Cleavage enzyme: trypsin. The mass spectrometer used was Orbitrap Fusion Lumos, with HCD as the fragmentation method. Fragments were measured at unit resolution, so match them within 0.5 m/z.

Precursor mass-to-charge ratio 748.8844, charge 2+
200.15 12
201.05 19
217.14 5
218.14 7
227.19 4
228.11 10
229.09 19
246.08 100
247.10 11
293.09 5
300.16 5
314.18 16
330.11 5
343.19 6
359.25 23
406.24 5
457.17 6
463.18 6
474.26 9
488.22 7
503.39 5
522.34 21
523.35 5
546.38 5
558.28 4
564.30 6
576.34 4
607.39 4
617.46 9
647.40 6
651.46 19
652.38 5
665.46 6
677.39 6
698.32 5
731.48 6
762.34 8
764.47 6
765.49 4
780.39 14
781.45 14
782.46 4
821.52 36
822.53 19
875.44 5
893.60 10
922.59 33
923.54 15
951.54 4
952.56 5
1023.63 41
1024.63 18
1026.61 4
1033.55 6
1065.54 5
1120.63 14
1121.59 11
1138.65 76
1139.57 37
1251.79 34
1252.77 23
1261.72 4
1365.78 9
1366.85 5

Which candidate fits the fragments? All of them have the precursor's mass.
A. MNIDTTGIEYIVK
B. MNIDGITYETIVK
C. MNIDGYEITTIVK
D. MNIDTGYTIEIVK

Best fit: A

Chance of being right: 0.99
Peak identities: 522.34 y4; 651.46 y5; 764.47 y6; 821.52 y7; 922.59 y8; 1023.63 y9; 1138.65 y10; 1251.79 y11; 1365.78 y12; 246.08 b2; 474.26 b4; 617.46 y11-H2O 2+; 228.11 b2-H2O; 229.09 b2-NH3; 457.17 b4-NH3; 558.28 b5-NH3; 218.14 a2; 359.25 b3 or y3; 1120.63 y10-H2O or b10-H2O; 523.35 y4 M+1; 652.38 y5 M+1; 822.53 y7 M+1; 923.54 y8 M+1; 1024.63 y9 M+1; 1139.57 y10 M+1; 1252.77 y11 M+1; 1366.85 y12 M+1